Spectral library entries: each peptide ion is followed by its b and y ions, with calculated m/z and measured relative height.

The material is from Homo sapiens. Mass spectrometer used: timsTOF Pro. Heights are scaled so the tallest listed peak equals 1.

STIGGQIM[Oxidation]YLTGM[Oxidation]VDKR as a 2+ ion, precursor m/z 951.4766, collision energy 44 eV
```
peak_mz 303.214 h 1.000 ann y2
peak_mz 359.193 h 0.866 ann b4
peak_mz 517.309 h 0.634 ann y4
peak_mz 657.357 h 0.792 ann b7
peak_mz 721.366 h 0.744 ann y6
peak_mz 822.414 h 0.878 ann y7
peak_mz 967.455 h 0.659 ann b9
peak_mz 1098.561 h 0.305 ann y9
peak_mz 1181.587 h 0.122 ann b11
peak_mz 1245.597 h 0.708 ann y10
```

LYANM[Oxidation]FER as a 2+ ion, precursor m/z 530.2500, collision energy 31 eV
```
peak_mz 277.155 h 0.438 ann b2
peak_mz 304.162 h 0.094 ann y2
peak_mz 451.230 h 0.288 ann y3
peak_mz 598.265 h 0.371 ann y4
peak_mz 609.270 h 0.240 ann b5
peak_mz 712.308 h 0.689 ann y5
peak_mz 783.345 h 1.000 ann y6
peak_mz 946.409 h 0.105 ann y7
```

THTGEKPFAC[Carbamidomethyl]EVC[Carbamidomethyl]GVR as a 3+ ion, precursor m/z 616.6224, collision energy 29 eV
```
peak_mz 239.114 h 0.700 ann b2
peak_mz 331.209 h 0.150 ann y3
peak_mz 340.162 h 0.620 ann b3
peak_mz 397.183 h 0.670 ann b4
peak_mz 449.725 h 0.630 ann b8^2
peak_mz 491.239 h 0.130 ann y4
peak_mz 526.226 h 1.000 ann b5
peak_mz 590.308 h 0.650 ann y5
peak_mz 597.773 h 0.570 ann y10^2
peak_mz 629.780 h 0.740 ann b11^2
peak_mz 654.321 h 0.460 ann b6
peak_mz 661.821 h 0.530 ann y11^2
peak_mz 719.350 h 0.570 ann y6
peak_mz 751.373 h 0.100 ann b7
peak_mz 754.853 h 0.320 ann y13^2
peak_mz 805.377 h 0.670 ann y14^2
peak_mz 879.381 h 0.260 ann y7
peak_mz 950.418 h 0.330 ann y8
peak_mz 1097.487 h 0.100 ann y9
peak_mz 1194.539 h 0.510 ann y10
peak_mz 1258.552 h 0.380 ann b11
```

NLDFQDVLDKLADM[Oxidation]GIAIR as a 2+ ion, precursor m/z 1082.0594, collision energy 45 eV
```
peak_mz 343.161 h 0.614 ann b3
peak_mz 359.240 h 0.807 ann y3
peak_mz 490.230 h 0.727 ann b4
peak_mz 529.346 h 0.500 ann y5
peak_mz 618.288 h 0.727 ann b5
peak_mz 676.381 h 0.341 ann y6
peak_mz 733.315 h 0.989 ann b6
peak_mz 791.408 h 0.273 ann y7
peak_mz 832.384 h 1.000 ann b7
peak_mz 862.445 h 0.534 ann y8
peak_mz 945.468 h 0.284 ann b8
peak_mz 1060.495 h 0.477 ann b9
peak_mz 1103.624 h 0.250 ann y10
peak_mz 1301.674 h 0.239 ann b11
peak_mz 1430.804 h 0.239 ann y13
```

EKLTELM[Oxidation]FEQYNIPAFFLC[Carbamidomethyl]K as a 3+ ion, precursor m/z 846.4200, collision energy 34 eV
```
peak_mz 307.143 h 0.402 ann y2
peak_mz 371.229 h 0.424 ann b3
peak_mz 420.228 h 0.599 ann y3
peak_mz 441.731 h 0.705 ann y7^2
peak_mz 472.277 h 0.326 ann b4
peak_mz 498.273 h 0.545 ann y8^2
peak_mz 555.294 h 0.356 ann y9^2
peak_mz 567.296 h 0.629 ann y4
peak_mz 569.278 h 0.508 ann b9^2
peak_mz 601.319 h 0.326 ann b5
peak_mz 633.308 h 0.583 ann b10^2
peak_mz 700.855 h 0.409 ann y11^2
peak_mz 714.364 h 0.386 ann y5
peak_mz 714.403 h 0.303 ann b6
peak_mz 714.839 h 0.659 ann b11^2
peak_mz 771.861 h 0.742 ann b12^2
peak_mz 785.401 h 0.227 ann y6
peak_mz 828.403 h 0.667 ann b13^2
peak_mz 861.439 h 0.742 ann b7
peak_mz 882.454 h 1.000 ann y7
peak_mz 912.448 h 0.159 ann b15^2
peak_mz 968.970 h 0.508 ann y15^2
peak_mz 995.538 h 0.402 ann y8
peak_mz 1008.507 h 0.273 ann b8
peak_mz 1059.516 h 0.356 ann b17^2
peak_mz 1109.581 h 0.273 ann y9
peak_mz 1137.550 h 0.318 ann b9
peak_mz 1204.605 h 0.288 ann y19^2
peak_mz 1265.608 h 0.311 ann b10
peak_mz 1272.645 h 0.091 ann y10
peak_mz 1428.672 h 0.167 ann b11
peak_mz 1655.799 h 0.167 ann b13
```